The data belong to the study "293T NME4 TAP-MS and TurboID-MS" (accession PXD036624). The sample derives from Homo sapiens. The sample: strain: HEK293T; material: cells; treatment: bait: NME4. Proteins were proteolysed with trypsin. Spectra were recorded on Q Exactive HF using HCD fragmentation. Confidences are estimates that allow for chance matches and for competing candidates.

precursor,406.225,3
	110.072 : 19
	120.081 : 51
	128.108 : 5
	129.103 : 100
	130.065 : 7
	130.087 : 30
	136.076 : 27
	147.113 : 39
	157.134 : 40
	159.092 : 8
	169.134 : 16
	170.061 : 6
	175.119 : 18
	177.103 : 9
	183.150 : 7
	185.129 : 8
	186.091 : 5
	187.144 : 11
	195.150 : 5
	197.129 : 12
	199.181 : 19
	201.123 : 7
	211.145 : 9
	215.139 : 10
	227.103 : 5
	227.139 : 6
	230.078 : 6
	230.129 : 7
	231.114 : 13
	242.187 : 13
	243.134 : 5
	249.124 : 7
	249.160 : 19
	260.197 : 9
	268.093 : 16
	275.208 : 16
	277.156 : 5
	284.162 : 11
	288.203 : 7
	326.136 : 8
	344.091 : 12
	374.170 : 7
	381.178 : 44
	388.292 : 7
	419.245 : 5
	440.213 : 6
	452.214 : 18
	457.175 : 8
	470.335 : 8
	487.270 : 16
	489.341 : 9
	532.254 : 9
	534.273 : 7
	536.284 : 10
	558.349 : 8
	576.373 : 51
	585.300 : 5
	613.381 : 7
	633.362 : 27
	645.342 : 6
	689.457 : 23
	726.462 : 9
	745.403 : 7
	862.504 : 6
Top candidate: ALD(-18.01)DMISTLKK (prob. 0.45); else ALDD(-18.01)MISTLKK (prob. 0.45)
The fragments leave the site open.
Species: Homo sapiens; Measured neutral mass: 1215.653 Da
Fragment matches under the best match: 147.113 (y1) | 275.208 (y2) | 388.292 (y3) | 489.341 (y4) | 576.373 (y5) | 689.457 (y6) | 185.129 (b2) | 129.103 (y1-H2O) | 130.087 (y1-NH3) | 157.134 (a2) | 326.136 (int LD(-18.01)D) | 344.091 (int D(-18.01)DM) | 457.175 (int LD(-18.01)DM)